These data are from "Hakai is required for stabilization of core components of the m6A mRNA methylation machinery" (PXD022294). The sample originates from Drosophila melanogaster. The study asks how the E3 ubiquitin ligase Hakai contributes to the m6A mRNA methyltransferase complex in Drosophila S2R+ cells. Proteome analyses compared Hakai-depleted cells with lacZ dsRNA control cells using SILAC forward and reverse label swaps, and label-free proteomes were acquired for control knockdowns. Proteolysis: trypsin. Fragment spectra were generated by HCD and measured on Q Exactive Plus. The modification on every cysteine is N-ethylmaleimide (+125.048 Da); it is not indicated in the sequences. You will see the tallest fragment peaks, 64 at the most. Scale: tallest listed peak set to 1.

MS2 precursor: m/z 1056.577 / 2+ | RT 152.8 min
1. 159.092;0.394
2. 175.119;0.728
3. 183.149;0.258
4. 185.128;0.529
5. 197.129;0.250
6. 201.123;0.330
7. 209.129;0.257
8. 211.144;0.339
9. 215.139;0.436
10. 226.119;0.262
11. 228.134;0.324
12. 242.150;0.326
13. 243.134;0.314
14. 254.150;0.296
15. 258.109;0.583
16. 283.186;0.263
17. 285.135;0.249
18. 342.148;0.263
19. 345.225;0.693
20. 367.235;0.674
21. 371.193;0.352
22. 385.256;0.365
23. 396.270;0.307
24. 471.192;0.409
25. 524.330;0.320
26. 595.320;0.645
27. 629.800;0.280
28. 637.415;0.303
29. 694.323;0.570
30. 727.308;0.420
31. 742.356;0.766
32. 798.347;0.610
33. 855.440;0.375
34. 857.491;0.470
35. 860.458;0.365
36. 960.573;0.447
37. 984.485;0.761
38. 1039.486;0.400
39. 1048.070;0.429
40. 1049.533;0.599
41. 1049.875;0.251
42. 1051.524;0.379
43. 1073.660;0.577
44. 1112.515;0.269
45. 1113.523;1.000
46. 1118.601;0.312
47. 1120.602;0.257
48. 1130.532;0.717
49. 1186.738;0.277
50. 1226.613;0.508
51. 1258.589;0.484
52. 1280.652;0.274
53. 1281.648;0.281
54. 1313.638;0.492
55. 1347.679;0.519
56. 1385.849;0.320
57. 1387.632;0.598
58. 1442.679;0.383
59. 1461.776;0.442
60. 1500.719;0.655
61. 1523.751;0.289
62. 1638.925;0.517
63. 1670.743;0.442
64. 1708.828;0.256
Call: CLEQQAQILSHVLQLQK(+8.01)
Confidence: secure
Mods: a heavy SILAC label on K17 | Molecular formula: C86[13C]6H154N24[15N]2O28S | Explained intensity: 19% | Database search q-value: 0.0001 | Protein: RE17389p (Dmel\CG7239, Q9VMM3) | Precursor neutral mass: 2111.139 Da | Stretches of unproven order: C1-L2, S10-V12, Q16-K17
Peaks accounted for:
1. 159.092;0.394 <?>
2. 175.119;0.728 <?>
3. 183.149;0.258 <?>
4. 185.128;0.529 <?>
5. 197.129;0.250 <?>
6. 201.123;0.330 <?>
7. 209.129;0.257 <?>
8. 211.144;0.339 <?>
9. 215.139;0.436 <?>
10. 226.119;0.262 <?>
11. 228.134;0.324 <?>
12. 242.150;0.326 <?>
13. 243.134;0.314 <?>
14. 254.150;0.296 <?>
15. 258.109;0.583 <?>
16. 283.186;0.263 <y(2)>
17. 285.135;0.249 <?>
18. 342.148;0.263 <b(2)>
19. 345.225;0.693 <?>
20. 367.235;0.674 <?>
21. 371.193;0.352 <?>
22. 385.256;0.365 <?>
23. 396.270;0.307 <y(3)>
24. 471.192;0.409 <b(3)>
25. 524.330;0.320 <y(4)>
26. 595.320;0.645 <?>
27. 629.800;0.280 <?>
28. 637.415;0.303 <y(5)>
29. 694.323;0.570 <?>
30. 727.308;0.420 <b(5)>
31. 742.356;0.766 <?>
32. 798.347;0.610 <b(6)>
33. 855.440;0.375 <?>
34. 857.491;0.470 <?>
35. 860.458;0.365 <?>
36. 960.573;0.447 <y(8)>
37. 984.485;0.761 <?>
38. 1039.486;0.400 <b(8)>
39. 1048.070;0.429 <prec-NH3++>
40. 1049.533;0.599 <?>
41. 1049.875;0.251 <?>
42. 1051.524;0.379 <?>
43. 1073.660;0.577 <y(9)>
44. 1112.515;0.269 <?>
45. 1113.523;1.000 <?>
46. 1118.601;0.312 <?>
47. 1120.602;0.257 <?>
48. 1130.532;0.717 <?>
49. 1186.738;0.277 <y(10)>
50. 1226.613;0.508 <?>
51. 1258.589;0.484 <?>
52. 1280.652;0.274 <?>
53. 1281.648;0.281 <?>
54. 1313.638;0.492 <?>
55. 1347.679;0.519 <?>
56. 1385.849;0.320 <y(12)>
57. 1387.632;0.598 <?>
58. 1442.679;0.383 <?>
59. 1461.776;0.442 <?>
60. 1500.719;0.655 <?>
61. 1523.751;0.289 <?>
62. 1638.925;0.517 <?>
63. 1670.743;0.442 <?>
64. 1708.828;0.256 <?>